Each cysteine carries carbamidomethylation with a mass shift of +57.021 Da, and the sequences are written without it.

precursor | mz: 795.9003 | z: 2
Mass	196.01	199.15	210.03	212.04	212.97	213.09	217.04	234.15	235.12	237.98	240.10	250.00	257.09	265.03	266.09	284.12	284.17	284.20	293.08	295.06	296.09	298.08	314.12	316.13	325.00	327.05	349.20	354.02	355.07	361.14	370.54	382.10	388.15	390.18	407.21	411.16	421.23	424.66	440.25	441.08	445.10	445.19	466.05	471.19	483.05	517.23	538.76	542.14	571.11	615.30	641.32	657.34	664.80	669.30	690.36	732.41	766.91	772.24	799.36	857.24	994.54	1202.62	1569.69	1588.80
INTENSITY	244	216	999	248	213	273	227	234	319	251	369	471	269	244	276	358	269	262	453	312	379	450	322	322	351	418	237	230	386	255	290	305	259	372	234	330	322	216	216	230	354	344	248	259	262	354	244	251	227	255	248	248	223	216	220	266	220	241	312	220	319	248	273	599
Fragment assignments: {"y11-H2O²⁺": 657.34, "y10": 1202.62}
Candidate peptides:
* TGTETMTALLYPHR: tentative, 60%

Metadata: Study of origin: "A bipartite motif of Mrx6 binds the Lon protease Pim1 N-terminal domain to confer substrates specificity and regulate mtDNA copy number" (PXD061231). Material from Saccharomyces cerevisiae was analysed. Sample details: material: mitochondria. The peptides come from proteins digested with trypsin. Data acquired on impact II. Note that fragments of known charge are reported as if singly charged.